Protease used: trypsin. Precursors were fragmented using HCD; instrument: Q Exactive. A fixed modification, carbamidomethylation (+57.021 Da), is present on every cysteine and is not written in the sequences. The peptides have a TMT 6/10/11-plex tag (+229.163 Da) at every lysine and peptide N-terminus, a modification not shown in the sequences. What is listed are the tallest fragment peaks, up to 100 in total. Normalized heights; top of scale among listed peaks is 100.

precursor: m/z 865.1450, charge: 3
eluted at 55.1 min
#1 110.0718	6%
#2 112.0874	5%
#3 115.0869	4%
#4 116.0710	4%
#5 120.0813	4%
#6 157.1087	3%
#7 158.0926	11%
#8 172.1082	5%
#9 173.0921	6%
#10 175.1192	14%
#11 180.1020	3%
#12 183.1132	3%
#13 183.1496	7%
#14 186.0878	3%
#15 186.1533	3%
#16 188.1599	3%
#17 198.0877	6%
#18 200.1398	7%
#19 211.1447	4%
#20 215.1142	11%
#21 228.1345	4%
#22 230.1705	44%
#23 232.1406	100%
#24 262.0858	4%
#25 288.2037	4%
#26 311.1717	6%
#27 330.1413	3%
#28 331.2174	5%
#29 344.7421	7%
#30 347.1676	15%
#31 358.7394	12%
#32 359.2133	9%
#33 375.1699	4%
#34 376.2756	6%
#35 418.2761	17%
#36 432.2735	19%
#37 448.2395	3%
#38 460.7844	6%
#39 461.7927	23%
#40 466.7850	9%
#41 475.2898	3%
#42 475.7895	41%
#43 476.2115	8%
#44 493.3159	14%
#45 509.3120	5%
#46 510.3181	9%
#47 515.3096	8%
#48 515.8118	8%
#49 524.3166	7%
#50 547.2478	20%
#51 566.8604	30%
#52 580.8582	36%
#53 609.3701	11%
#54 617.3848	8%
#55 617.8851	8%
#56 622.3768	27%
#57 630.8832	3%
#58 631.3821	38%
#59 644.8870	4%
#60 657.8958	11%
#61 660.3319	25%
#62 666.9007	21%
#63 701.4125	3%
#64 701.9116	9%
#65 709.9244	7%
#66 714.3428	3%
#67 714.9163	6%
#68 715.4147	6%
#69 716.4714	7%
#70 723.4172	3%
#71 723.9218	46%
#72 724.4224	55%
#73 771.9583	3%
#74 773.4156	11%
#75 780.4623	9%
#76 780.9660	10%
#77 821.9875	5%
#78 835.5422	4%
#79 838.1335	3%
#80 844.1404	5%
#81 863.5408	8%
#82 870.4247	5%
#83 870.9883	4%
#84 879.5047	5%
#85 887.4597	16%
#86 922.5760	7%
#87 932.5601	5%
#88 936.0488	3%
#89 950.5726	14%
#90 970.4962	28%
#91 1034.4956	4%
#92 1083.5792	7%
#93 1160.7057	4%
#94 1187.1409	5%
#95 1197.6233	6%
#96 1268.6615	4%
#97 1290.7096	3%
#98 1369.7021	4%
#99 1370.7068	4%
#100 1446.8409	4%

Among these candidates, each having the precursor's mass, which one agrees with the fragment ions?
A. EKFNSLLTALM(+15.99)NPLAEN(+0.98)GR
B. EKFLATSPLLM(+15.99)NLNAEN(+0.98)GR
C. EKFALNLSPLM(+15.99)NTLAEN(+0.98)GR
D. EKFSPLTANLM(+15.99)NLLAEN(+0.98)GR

Select D (EKFSPLTANLM(+15.99)NLLAEN(+0.98)GR).

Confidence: 99%
Ions assigned: y2 (232.1406), b9(2+) 13C (724.4224), b9(2+) (723.9218), tag ion (230.1705), b4(2+) (475.7895), b7(2+) (631.3821), b6(2+) (580.8582), y9-CH4SO (970.4962), b7-H2O(2+) (622.3768), y6 (660.3319), b8(2+) (666.9007), y5 (547.2478), b3(2+) (432.2735), y8 (887.4597), y3 (347.1676), b4 (950.5726), y1 (175.1192), b2(2+) (358.7394), y1-NH3 (158.0926), b8-H2O(2+) (657.8958), y7 (773.4156), y2-NH3 (215.1142), b10(2+) 13C (780.9660), b10(2+) (780.4623), b1 (359.2133), b4-H2O(2+) (466.7850), b5-H2O(2+) 13C (515.8118), b5-H2O(2+) (515.3096), b3 (863.5408), y4 (476.2115), b5(2+) (524.3166), int NL-CO (200.1398), a4 (922.5760), int PL-CO (183.1496), y10-CH4SO (1083.5792), b2 (716.4714), y11-CH4SO (1197.6233), b9-NH3(2+) (715.4147), int TA (173.0921), b9-H2O(2+) (714.9163), a1 (331.2174), y8-NH3 (870.4247), b4-H2O (932.5601), R-NH3 immonium (112.0874), F immonium (120.0813), int NLM(+15.99) (375.1699), b6 (1160.7057), y13-CH4SO 13C (1370.7068), y9 (1034.4956), y12-CH4SO (1268.6615), y13-CH4SO (1369.7021), int M(+15.99)N (262.0858), int NL (228.1345), int PL (211.1447), a3 (835.5422), b9 (1446.8409), y3-NH3 (330.1413), b10-NH3(2+) (771.9583), y1-H2O (157.1087), int AN (186.0878)